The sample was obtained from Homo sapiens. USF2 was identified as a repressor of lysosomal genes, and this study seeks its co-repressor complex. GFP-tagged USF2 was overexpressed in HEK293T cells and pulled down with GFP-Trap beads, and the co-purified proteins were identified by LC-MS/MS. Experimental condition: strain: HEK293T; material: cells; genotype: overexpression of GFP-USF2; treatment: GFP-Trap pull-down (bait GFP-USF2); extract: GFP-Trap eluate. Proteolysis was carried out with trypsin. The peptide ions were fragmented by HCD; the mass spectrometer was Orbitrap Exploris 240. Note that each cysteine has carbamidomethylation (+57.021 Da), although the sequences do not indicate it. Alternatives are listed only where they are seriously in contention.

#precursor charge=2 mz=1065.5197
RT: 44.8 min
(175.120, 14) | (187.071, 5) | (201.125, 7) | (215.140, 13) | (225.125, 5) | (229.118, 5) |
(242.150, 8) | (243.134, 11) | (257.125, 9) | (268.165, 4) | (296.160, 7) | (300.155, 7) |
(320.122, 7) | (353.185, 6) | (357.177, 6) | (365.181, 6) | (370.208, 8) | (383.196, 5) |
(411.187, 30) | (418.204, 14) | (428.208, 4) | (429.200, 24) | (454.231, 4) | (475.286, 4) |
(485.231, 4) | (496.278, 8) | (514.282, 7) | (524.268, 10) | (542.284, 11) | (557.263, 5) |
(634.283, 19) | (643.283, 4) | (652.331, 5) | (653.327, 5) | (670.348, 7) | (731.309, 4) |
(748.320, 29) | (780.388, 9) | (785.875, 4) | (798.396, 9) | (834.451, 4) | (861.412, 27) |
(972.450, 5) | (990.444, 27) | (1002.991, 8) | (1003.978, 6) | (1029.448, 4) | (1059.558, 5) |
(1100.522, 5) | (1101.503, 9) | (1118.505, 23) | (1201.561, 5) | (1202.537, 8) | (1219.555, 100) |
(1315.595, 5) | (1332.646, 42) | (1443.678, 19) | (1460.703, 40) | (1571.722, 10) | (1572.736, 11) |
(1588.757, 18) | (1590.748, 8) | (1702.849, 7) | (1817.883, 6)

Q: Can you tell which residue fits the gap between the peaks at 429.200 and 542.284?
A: Peak-to-peak difference 113.084; matches leucine or isoleucine (L/I), residue mass 113.084.

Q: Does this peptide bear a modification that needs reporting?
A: No, none.

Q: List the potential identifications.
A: ELADLQQITQELNSENER (99%)

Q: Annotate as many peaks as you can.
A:
y1	175.120
y3	418.204
y5	634.283
y6	748.320
y7	861.412
y8	990.444
y9	1118.505
y10	1219.555
y11	1332.646
y12	1460.703
y13	1588.757
b2	243.134
b4	429.200
b5	542.284
b6	670.348
b7	798.396
y6-NH3	731.309
y8-H2O	972.450
y10-H2O	1201.561
y10-NH3	1202.537
y11-NH3	1315.595
y12-NH3	1443.678
y13-NH3	1571.722
y13-H2O²⁺	785.875
b2-H2O	225.125
b3-H2O	296.160
b4-H2O	411.187
b5-H2O	524.268
b6-H2O	652.331
b6-NH3	653.327
b7-H2O	780.388
a2	215.140
int(AD)	187.071
int(DL-CO)	201.125
int(DL)	229.118
int(LQ)	242.150
int(QQ)	257.125
int(LAD)	300.155
int(DLQ)	357.177
int(LQQ)	370.208
y13-NH3+i	1572.736

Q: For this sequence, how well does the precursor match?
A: theoretical_mz=1065.5191; error=+0.6 ppm.